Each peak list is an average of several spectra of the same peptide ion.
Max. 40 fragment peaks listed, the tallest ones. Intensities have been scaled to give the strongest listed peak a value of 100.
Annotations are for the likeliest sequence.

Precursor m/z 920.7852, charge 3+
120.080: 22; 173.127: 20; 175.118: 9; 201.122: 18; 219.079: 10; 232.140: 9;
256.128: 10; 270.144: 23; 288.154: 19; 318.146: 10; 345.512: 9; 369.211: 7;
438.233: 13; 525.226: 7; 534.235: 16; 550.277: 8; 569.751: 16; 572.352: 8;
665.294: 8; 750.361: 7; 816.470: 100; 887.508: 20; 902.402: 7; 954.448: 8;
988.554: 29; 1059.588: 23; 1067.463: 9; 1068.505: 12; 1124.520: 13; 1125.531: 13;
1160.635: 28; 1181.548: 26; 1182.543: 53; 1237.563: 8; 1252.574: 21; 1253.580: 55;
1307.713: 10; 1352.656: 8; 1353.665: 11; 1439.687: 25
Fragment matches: 175.118: y1+ +R | 232.140: y2+ +G | 572.352: y5+ +VQI | 816.470: y7+ +PF | 887.508: y8+ +A | 988.554: y9+ +T | 1059.588: y10+ +A | 1160.635: y11+ +T | 1307.713: y12+ +F | 665.294: b6+ | 1067.463: b10+ | 534.235: b10++ | 569.751: b11++ +A | 1237.563: b12+ +V | 902.402: b9-H2O+ | 525.226: b10-H2O++ | 219.079: internal AM[Oxidation] | 256.128: internal PSA | 270.144: internal TAP | 318.146: internal M[Oxidation]AV | 120.080: F immonium
Best match: EIGHNNPSAM[Oxidation]AVESFTATAPFVQIGR (confident, 99%)
PTMs: oxidation on M10 | Formula: C120H186N34O39S | Theoretical neutral mass: 2759.3337 Da

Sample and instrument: The sample was sourced from Homo sapiens. Fragmentation method: HCD.